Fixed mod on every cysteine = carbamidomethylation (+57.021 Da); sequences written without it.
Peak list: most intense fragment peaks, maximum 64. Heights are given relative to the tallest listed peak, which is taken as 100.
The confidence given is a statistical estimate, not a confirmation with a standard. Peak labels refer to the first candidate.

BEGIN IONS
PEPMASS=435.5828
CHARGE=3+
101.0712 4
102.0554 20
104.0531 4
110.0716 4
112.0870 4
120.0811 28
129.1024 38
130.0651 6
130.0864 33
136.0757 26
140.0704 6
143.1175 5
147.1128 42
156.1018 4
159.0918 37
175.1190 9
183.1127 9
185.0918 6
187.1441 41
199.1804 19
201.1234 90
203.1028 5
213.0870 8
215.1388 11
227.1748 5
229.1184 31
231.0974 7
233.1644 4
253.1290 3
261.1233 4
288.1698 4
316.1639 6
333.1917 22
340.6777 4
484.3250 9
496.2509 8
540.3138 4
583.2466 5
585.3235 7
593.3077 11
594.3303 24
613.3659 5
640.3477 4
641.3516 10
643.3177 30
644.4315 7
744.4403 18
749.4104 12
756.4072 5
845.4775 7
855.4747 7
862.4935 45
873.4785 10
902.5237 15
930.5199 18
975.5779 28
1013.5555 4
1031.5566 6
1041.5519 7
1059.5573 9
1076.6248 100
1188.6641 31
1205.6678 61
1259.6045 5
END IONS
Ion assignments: 102.0554 = imm E; 112.0870 = imm R-NH3; 129.1024 = y1-H2O; 130.0864 = y1-NH3; 136.0757 = imm Y; 147.1128 = y1; 159.0918 = imm W; 187.1441 = int TL-CO; 199.1804 = int LL-CO; 201.1234 = a2; 203.1028 = int ET-CO; 213.0870 = int ET-H2O; 215.1388 = int TL; 227.1748 = int LL; 229.1184 = b2; 231.0974 = int ET; 261.1233 = int PY; 316.1639 = y2-NH3; 333.1917 = y2; 484.3250 = int TLLR; 496.2509 = y3; 593.3077 = y4; 594.3303 = y9-H2O²⁺; 749.4104 = y5; 862.4935 = y6; 975.5779 = y7; 1076.6248 = y8; 1205.6678 = y9
Peptide: VETLLRPYWK (99%)
Formula: C63H97N15O15
Monoisotopic mass: 1303.7289 Da
Precursor mass error: -1.8 ppm
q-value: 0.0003
Organism: Nematostella vectensis
Residues the ladder does not order: none

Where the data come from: The sample analysed here came from Nematostella vectensis. Digestion enzyme: trypsin. Mass spectrometer: Q Exactive. Where isotope peaks gave a fragment's charge, it was converted to its singly charged m/z.